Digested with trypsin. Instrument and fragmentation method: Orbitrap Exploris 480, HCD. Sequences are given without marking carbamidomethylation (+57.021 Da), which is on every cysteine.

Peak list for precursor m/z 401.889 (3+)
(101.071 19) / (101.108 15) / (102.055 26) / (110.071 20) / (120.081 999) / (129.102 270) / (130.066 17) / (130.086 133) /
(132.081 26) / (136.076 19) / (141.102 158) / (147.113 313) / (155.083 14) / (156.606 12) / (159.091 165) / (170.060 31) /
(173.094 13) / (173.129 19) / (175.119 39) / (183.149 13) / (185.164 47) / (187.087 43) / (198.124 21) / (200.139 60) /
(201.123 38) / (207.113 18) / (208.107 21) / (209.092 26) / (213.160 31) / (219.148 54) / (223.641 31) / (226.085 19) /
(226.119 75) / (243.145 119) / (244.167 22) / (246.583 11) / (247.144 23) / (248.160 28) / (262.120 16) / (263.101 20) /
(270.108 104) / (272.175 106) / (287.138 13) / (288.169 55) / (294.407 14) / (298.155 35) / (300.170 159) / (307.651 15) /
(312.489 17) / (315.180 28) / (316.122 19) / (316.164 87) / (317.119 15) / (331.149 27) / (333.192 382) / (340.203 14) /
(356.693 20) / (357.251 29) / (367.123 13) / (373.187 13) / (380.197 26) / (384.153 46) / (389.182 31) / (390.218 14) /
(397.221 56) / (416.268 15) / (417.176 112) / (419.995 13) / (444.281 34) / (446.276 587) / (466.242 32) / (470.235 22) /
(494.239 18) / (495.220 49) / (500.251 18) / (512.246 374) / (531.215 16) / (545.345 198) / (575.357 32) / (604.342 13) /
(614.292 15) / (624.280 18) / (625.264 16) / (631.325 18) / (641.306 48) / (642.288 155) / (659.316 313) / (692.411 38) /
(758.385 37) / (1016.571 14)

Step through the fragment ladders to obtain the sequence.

The precursor appears at m/z 401.889 with charge 3+; its neutral mass is 1202.645 Da.

y ions, from the C-terminus, starting at water plus a proton (19.018):
y1 147.113: +128.095 = K
y2 333.192: +186.079 = W
y3 446.276: +113.084 = L/I
y4 545.345: +99.069 = V
y5 692.411: +147.066 = F
From the final y ion to the full peptide (MH+): 511.24 = an unread stretch

From the N-terminus, the b series, with one proton (1.007) as its origin:
b2 243.145: +242.138 = possibly E + L/I, or K + N (order not shown)
b4 397.221: +154.076 = possibly G + P (order not shown)
b5 512.246: +115.025 = D
b6 659.316: +147.070 = F
b7 758.385: +99.069 = V
Step from the last b ion to MH+ less water: 427.26 = an unread stretch

These singly charged ions give only part of the sequence: [gap 242.138][gap 154.076]DFVLWK. L is written for L/I.

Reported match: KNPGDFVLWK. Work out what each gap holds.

242.138: KN, 242.138 by calculation
154.076: PG, 154.074 by calculation
Its calculated mass is 1202.645 Da, and the precursor gives 1202.645.

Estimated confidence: 0.99
Interpreted peaks: imm. F = 120.081, y3 = 446.276, y2 = 333.192, b5 = 512.246, y1 = 147.113, b6 = 659.316, y1-H2O = 129.102, y4 = 545.345, imm. W = 159.091, internal-LW = 300.170, b6-NH3 = 642.288, y1-NH3 = 130.086, b2 = 243.145, internal-PGDF = 417.176, internal-LW-CO = 272.175, internal-PGD = 270.108, y2-NH3 = 316.164, b2-NH3 = 226.119, b4 = 397.221, internal-FV-CO = 219.148, b5-NH3 = 495.220, b6-H2O = 641.306, internal-VL-CO = 185.164, internal-NPGD = 384.153, y5 = 692.411, b7 = 758.385, y3²⁺ = 223.641, internal-VL = 213.160, y2-H2O = 315.180, b4-NH3 = 380.197, internal-FV = 247.144, internal-DF = 263.101, b5-H2O = 494.239, a1 = 101.108, internal-PG = 155.083